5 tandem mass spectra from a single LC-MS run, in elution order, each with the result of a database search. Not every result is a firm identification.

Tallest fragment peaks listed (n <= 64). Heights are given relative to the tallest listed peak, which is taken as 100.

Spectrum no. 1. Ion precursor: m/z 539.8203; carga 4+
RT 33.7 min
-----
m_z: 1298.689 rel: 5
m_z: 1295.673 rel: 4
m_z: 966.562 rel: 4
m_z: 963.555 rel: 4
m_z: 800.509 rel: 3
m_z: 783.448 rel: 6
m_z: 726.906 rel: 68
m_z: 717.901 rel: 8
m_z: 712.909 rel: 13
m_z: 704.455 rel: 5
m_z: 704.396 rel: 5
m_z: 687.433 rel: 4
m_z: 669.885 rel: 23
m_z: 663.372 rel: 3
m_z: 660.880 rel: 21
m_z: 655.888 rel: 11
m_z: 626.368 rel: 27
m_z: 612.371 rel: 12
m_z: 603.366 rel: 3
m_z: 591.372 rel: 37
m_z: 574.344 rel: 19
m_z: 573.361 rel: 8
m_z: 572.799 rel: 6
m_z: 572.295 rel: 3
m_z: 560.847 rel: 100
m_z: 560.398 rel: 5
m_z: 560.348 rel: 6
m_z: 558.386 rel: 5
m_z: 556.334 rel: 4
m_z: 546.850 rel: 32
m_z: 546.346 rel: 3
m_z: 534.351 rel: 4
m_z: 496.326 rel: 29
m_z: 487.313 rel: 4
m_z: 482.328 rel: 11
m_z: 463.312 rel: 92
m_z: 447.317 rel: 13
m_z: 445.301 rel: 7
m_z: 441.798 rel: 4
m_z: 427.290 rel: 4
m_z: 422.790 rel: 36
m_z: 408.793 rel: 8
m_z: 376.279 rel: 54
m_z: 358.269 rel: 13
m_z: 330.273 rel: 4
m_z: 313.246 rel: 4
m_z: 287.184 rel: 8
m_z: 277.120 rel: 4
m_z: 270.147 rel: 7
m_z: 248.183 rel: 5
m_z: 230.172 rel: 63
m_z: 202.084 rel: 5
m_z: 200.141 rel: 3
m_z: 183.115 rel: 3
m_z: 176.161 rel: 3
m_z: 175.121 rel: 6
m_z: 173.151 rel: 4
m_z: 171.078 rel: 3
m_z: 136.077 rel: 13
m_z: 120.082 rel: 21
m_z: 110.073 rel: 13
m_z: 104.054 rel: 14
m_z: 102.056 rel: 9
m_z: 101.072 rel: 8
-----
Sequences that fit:
1. (tmt)-KK(tmt)EFEMSNLQSK(tmt) - 95%
Share of listed intensity explained: 75%
Fragment matches: 376.279 y(1), 463.312 y(2), 591.372 y(3), 704.455 y(4), 358.269 b(1), 422.790 b(3)++, 496.326 b(4)++, 560.847 b(5)++, 626.368 b(6)++, 669.885 b(7)++, 726.906 b(8)++, 783.448 b(9)++, 445.301 y(2)-H2O, 573.361 y(3)-H2O, 574.344 y(3)-NH3, 287.184 y(3)-H2O++, 687.433 y(4)-NH3, 1295.673 y(9)-NH3, 660.880 b(7)-H2O++, 717.901 b(8)-H2O++, 330.273 a(1), 202.084 internal SN, 277.120 internal EF, 487.313 internal K(tmt)E, 101.072 imm(Q), 102.056 imm(E), 104.054 imm(M), 120.082 imm(F), 230.172 intact tag

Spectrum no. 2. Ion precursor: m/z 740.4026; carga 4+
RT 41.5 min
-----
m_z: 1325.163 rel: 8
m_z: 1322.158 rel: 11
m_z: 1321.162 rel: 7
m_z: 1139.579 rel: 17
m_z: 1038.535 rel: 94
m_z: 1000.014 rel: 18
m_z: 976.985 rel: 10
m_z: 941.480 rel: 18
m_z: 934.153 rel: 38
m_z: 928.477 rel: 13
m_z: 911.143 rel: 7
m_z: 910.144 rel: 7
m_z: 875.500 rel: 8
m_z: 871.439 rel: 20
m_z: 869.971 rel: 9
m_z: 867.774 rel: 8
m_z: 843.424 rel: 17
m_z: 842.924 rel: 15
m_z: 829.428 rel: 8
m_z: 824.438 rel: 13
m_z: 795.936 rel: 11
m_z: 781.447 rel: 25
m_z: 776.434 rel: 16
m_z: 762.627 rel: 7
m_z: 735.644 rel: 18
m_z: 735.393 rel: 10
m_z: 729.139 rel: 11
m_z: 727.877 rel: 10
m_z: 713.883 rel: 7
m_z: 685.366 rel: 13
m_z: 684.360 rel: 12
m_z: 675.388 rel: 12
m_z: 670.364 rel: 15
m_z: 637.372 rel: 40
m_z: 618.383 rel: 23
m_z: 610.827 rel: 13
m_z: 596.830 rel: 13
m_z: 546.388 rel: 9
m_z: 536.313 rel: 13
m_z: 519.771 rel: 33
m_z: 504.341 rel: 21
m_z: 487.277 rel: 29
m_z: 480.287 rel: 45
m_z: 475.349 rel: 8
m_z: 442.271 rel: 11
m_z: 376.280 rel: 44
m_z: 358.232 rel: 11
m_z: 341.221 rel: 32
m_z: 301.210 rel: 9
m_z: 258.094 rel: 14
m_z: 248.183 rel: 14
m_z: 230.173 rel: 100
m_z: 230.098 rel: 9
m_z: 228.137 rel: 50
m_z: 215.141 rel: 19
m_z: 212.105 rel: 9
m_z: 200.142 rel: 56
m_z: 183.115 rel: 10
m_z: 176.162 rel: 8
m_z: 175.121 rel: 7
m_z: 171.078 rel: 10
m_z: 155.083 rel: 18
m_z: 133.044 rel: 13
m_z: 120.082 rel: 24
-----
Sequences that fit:
1. (tmt)-AADK(tmt)DTC(cam)FSTEGPNLVTRC(cam)K(tmt) with an M+1 precursor - 99%
Share of listed intensity explained: 41%
Fragment matches: 376.280 y(1), 536.313 y(2), 637.372 y(9)++, 795.936 y(12)++, 1000.014 y(15)++, 824.438 y(17)+++, 301.210 b(1), 487.277 b(3), 480.287 b(5)++, 610.827 b(7)++, 684.360 b(8)++, 727.877 b(9)++, 842.924 b(11)++, 871.439 b(12)++, 976.985 b(14)++, 675.388 y(3)-NH3, 776.434 y(4)-NH3, 875.500 y(5)-NH3, 735.644 p-H2O++++, 120.082 imm(F), 133.044 imm(C(cam)), 230.173 intact tag, 843.424 b(11)++ 13C

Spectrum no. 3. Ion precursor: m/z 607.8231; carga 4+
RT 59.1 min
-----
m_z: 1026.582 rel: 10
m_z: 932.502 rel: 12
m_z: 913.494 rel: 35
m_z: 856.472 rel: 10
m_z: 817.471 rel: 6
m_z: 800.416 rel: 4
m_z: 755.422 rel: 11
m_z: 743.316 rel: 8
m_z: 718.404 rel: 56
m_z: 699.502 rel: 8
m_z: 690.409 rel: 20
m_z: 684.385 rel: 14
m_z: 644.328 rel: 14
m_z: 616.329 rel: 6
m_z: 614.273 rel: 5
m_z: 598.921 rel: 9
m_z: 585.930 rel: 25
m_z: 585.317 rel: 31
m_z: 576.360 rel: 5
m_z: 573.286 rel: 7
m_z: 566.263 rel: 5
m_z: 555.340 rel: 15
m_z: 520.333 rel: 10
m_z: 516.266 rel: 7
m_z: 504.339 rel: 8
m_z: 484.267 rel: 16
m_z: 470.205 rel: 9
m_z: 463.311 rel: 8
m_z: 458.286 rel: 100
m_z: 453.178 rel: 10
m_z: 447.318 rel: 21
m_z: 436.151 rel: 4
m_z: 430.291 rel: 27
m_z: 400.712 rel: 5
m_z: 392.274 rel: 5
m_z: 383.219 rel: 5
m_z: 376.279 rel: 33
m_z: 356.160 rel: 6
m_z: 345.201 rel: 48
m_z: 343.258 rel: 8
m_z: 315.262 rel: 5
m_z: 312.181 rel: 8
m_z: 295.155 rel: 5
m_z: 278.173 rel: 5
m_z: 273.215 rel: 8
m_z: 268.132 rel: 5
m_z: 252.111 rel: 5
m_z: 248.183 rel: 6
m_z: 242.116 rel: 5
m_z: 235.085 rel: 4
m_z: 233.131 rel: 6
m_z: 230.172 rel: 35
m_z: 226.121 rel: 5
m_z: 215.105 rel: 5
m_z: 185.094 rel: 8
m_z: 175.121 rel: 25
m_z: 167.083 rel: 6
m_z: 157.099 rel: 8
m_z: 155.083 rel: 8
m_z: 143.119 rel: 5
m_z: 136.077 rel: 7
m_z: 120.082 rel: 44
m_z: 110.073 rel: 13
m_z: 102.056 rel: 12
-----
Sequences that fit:
1. (tmt)-DIPYVDPSGNNLGTAVTTAHR with an M+1 precursor - 98%
Share of listed intensity explained: 63%
Fragment matches: 175.121 y(1), 312.181 y(2), 383.219 y(3), 484.267 y(4), 585.317 y(5), 684.385 y(6), 755.422 y(7), 856.472 y(8), 913.494 y(9), 1026.582 y(10), 345.201 b(1), 458.286 b(2), 555.340 b(3), 718.404 b(4), 817.471 b(5), 932.502 b(6), 295.155 y(2)-NH3, 430.291 a(2), 690.409 a(4), 157.099 internal PS-CO, 167.083 internal PS-H2O, 185.094 internal PS, 215.105 internal VD, 242.116 internal PSG, 356.160 internal PSGN, 470.205 internal PSGNN, 110.073 imm(H), 136.077 imm(Y), 230.172 intact tag

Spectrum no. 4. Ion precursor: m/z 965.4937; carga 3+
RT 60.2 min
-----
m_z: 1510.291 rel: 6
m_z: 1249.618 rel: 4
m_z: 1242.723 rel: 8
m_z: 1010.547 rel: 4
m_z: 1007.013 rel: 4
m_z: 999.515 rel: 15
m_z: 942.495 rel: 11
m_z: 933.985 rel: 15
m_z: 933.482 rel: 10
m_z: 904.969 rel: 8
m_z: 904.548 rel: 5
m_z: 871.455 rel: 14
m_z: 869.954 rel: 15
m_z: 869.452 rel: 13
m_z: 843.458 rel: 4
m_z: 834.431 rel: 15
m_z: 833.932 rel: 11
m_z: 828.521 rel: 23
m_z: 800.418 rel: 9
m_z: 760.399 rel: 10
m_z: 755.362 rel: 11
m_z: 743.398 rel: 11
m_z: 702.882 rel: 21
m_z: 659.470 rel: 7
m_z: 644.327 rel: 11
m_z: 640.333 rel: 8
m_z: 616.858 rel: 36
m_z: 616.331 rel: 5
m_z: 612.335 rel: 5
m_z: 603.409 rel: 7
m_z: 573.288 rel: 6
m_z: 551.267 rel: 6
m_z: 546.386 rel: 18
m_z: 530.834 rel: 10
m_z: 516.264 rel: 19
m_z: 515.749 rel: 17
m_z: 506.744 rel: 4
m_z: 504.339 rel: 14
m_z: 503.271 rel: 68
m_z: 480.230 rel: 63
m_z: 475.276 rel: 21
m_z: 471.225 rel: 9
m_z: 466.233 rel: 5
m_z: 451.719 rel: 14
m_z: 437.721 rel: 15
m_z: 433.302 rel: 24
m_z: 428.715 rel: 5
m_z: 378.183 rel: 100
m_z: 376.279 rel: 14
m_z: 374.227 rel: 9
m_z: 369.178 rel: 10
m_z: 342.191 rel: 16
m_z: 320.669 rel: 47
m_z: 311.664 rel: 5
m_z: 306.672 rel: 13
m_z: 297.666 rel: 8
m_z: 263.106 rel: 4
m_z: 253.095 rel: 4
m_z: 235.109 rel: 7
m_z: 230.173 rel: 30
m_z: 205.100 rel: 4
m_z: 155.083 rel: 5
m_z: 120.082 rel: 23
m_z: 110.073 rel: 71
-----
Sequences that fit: unknown

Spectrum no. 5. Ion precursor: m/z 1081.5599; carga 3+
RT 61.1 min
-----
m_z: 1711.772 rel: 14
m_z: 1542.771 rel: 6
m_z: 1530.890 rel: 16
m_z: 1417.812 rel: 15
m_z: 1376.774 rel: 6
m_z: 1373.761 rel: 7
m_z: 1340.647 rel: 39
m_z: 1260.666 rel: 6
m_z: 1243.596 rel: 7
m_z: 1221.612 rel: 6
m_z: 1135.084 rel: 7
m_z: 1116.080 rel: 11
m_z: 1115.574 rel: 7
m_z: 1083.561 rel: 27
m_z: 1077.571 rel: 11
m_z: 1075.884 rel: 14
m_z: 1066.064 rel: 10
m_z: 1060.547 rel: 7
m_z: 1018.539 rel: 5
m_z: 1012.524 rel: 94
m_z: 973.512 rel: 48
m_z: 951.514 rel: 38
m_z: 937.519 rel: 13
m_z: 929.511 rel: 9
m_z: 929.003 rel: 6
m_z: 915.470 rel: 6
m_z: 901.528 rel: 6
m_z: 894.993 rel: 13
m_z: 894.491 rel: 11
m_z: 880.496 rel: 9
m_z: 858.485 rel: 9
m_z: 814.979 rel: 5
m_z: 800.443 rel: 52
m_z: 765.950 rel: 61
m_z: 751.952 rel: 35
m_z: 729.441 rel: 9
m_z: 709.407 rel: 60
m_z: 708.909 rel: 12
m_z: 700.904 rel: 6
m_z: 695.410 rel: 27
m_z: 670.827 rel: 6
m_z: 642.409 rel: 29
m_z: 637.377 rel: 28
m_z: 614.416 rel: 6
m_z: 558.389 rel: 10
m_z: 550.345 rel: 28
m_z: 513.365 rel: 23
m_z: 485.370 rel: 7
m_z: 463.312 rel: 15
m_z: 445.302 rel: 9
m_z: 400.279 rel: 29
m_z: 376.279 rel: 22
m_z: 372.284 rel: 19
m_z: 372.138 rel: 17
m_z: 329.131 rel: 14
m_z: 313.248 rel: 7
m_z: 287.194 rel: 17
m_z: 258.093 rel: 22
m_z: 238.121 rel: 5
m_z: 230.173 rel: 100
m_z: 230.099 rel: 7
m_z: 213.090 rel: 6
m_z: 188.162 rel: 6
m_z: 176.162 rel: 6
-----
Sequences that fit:
1. (tmt)-GLLESEDSK(tmt)LPC(cam)NPC(cam)APDYSSSK(tmt) with an M+1 precursor - 99%
Share of listed intensity explained: 82%
Fragment matches: 376.279 y(1), 463.312 y(2), 550.345 y(3), 637.377 y(4), 800.443 y(5), 915.470 y(6), 1012.524 y(7), 1083.561 y(8), 1243.596 y(9), 1340.647 y(10), 670.827 y(10)++, 1711.772 y(13), 1135.084 y(16)++, 287.194 b(1), 400.279 b(2), 513.365 b(3), 642.409 b(4), 729.441 b(5), 858.485 b(6), 973.512 b(7), 1060.547 b(8), 1417.812 b(9), 709.407 b(9)++, 1530.890 b(10), 765.950 b(10)++, 894.491 b(12)++, 951.514 b(13)++, 1115.574 b(16)++, 1221.612 b(18)++, 445.302 y(2)-H2O, 372.284 a(2), 485.370 a(3), 614.416 a(4), 213.090 internal PD, 230.099 internal PC(cam)-CO, 258.093 internal PC(cam), 329.131 internal PC(cam)A, 372.138 internal PC(cam)N, 558.389 internal SK(tmt)L, 230.173 intact tag, 894.993 b(12)++ 13C, 1116.080 b(16)++ 13C

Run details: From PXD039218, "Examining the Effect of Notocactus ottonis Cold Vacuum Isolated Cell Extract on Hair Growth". The digestion used trypsin. Fragmentation was carried out by HCD, with Q Exactive as the instrument.